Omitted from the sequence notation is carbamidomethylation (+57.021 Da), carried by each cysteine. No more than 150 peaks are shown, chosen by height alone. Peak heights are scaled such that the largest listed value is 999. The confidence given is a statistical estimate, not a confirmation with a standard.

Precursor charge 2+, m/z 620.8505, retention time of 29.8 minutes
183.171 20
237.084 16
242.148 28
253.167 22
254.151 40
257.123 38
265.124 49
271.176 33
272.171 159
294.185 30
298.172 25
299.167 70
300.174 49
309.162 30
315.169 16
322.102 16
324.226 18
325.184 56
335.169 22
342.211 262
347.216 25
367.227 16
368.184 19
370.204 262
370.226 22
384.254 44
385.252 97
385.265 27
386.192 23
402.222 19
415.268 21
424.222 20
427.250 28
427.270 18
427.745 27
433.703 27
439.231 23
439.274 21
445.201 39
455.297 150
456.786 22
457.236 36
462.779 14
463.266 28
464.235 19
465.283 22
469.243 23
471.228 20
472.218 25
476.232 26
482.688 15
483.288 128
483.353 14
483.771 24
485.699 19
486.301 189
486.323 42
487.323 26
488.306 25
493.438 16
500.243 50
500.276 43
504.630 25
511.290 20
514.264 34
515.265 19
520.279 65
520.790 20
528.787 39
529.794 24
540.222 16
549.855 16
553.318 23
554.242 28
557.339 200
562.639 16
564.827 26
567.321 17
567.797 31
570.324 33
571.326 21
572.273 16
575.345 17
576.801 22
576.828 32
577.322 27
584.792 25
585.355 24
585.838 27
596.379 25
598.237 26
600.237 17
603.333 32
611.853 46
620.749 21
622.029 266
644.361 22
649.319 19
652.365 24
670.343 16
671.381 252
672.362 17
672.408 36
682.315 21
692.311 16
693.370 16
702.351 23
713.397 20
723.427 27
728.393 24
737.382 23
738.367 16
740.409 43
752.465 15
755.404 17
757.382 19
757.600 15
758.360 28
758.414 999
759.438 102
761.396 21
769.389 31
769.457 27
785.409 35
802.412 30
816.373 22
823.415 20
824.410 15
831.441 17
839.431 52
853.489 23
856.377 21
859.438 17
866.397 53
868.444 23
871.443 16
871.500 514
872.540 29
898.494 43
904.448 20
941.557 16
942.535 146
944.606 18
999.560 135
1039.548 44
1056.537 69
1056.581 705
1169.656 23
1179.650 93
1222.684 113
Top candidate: ALGGAISNATLPR
Reliability: 99%
Molecular formula: C53H93N17O17; Monoisotopic mass: 1239.6935 Da; Precursor mass error: -5.7 ppm; Bonds covered: 11 of 12; Organism: Caulobacter vibrioides; Precursor neutral mass: 1239.686 Da; Specificity: one end was not made by the enzyme; Order taken from the database: P12-R13
What each peak is: 758.414 is y7, 1056.581 is y11, 871.500 is y8, 370.204 is b5, 342.211 is a5, 671.381 is y6, 557.339 is y5, 486.301 is y4, 272.171 is y2, 455.297 is a6, 942.535 is y9, 999.560 is y10, 483.288 is b6, 385.252 is y3, 299.167 is b4, 520.279 is y11-NH3++, 839.431 is b10-NH3, 611.853 is parent-H2O++, 1039.548 is y11-NH3, 500.276 is y10++, 740.409 is y7-H2O, 528.787 is y11++, 271.176 is a4, 570.324 is b7, 576.828 is y12-NH3++, 463.266 is y9-NH3++, 242.148 is b3, 427.250 is y8-H2O++, 427.745 is y8-NH3++, 737.382 is b9-H2O, 853.489 is y8-H2O, 1169.656 is y12, 465.283 is b6-H2O, 571.326 is b7 isotope, 755.404 is b9, 738.367 is b9-NH3

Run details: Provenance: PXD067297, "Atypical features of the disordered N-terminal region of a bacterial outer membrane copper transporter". Sample origin: Caulobacter vibrioides NA1000. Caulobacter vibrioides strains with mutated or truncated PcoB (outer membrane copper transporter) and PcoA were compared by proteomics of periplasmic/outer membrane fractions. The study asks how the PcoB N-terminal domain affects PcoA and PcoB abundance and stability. Sample details: strain: NA1000; medium: PYE. Digest: trypsin. Measurements were performed with timsTOF Pro as the instrument.